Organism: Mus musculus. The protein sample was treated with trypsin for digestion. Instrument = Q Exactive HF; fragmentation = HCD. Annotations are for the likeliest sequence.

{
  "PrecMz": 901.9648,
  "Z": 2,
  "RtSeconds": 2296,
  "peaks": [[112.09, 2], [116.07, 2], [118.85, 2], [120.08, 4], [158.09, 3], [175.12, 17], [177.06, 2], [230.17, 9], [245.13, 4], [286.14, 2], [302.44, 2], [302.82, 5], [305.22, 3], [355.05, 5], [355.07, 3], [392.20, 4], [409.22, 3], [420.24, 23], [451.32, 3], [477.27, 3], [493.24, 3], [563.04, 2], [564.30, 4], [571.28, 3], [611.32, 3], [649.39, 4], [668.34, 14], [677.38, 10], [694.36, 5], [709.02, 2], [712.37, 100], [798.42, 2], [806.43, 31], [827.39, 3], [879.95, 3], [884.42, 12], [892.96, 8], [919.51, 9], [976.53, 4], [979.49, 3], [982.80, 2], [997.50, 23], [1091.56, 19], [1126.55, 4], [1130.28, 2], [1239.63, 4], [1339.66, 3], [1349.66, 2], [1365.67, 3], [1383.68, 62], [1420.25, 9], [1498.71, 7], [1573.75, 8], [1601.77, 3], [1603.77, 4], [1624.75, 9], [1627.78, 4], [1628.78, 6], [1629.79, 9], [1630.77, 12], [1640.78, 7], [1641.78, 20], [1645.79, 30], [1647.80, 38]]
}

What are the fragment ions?
175.12 y1+ +R, 409.22 y3+ +FS, 611.32 y5+ +TT, 712.37 y6+ +T, 827.39 y7+ +D, 884.42 y8+ +G, 997.50 y9+ +I, 1126.55 y10+ +E, 1239.63 y11+ +L, 1383.68 y13+ +GS, 420.24 b1+ +[TMTpro]-D, 477.27 b2+ +G, 564.30 b3+ +S, 677.38 b4+ +L, 806.43 b5+ +E, 919.51 b6+ +I, 976.53 b7+ +G, 1091.56 b8+ +D, 158.09 y1-NH3+, 245.13 y2-NH3+, 392.20 y3-NH3+, 493.24 y4-NH3+, 694.36 y6-H2O+, 979.49 y9-H2O+, 1365.67 y13-H2O+, 649.39 a4+, 892.96 p-H2O++, 286.14 int. IGD, 112.09 imm(R-NH3), 120.08 imm(F), 305.22 cleaved tag

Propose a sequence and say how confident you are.
[TMTpro]-DGSLEIGDTTTFSR - confident, 99%

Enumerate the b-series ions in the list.
b1, b2, b3, b4, b5, b6, b7 and b8.

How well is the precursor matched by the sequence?
With a calculated m/z of 901.9582, the error comes to +7.3 ppm.

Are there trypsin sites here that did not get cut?
No missed sites.